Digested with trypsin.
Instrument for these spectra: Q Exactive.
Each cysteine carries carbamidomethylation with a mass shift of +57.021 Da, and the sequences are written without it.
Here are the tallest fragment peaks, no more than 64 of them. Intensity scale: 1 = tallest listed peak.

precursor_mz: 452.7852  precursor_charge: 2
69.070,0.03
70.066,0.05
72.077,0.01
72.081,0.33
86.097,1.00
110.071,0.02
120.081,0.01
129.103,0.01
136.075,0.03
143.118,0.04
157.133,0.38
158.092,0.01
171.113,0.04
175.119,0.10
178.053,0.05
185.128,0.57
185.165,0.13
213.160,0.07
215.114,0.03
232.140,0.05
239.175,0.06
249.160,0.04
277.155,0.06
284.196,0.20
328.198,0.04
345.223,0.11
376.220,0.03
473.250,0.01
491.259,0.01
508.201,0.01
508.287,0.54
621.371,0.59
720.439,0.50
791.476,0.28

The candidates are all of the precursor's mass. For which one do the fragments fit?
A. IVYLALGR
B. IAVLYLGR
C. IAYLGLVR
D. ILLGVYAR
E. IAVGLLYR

Best fit: B
Matched b and y ions stand at 6 for A, 9 for B, 4 for C, 3 for D and 6 for E.

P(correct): 0.99
Fragment annotation: 175.119 y1 | 232.140 y2 | 345.223 y3 | 508.287 y4 | 621.371 y5 | 720.439 y6 | 791.476 y7 | 185.128 b2 | 284.196 b3 | 158.092 y1-NH3 | 215.114 y2-NH3 | 328.198 y3-NH3 | 491.259 y4-NH3 | 157.133 a2 | 143.118 internal AV-CO | 171.113 internal AV | 185.165 internal VL-CO | 213.160 internal VL | 249.160 internal LY-CO | 277.155 internal LY | 376.220 internal VLY | 72.081 immonium V | 86.097 immonium L/I | 136.075 immonium Y